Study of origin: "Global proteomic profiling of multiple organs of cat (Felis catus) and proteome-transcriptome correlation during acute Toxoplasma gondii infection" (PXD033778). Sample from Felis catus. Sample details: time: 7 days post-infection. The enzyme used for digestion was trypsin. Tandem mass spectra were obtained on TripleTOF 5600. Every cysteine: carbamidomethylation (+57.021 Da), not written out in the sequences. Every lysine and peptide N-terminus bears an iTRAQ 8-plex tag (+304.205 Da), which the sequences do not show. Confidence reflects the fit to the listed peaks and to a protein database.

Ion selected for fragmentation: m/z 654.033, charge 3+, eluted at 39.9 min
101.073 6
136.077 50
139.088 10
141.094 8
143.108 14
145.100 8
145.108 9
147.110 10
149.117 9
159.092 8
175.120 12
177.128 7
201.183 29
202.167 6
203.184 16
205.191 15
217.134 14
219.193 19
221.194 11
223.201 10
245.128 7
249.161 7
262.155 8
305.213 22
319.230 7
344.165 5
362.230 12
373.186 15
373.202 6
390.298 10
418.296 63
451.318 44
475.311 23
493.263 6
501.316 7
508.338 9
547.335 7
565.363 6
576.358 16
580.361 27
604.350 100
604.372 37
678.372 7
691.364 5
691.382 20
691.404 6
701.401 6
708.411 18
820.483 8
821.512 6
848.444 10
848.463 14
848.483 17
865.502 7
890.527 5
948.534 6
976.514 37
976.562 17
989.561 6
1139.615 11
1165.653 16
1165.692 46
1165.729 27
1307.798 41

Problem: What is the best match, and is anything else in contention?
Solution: IGEPFQYLQEK [confident, 99%]

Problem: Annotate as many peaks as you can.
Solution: 136.077: imm(Y), 305.213: cleaved tag, 373.186: int. PFQ, 390.298: a1, 418.296: b1, 451.318: y1, 475.311: b2, 576.358: a3, 580.361: y2, 604.350: b3, 691.382: y3-NH3, 701.401: b4, 708.411: y3, 820.483: a5, 821.512: y4, 848.483: b5, 1139.615: b7

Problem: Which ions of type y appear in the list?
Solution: y1, y2, y3 and y4.

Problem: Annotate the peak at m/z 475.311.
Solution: mz=475.311; ion=b2; description=the first 2 residues (IG), charge 1+

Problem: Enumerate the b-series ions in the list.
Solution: b1, b2, b3, b4, b5 and b7.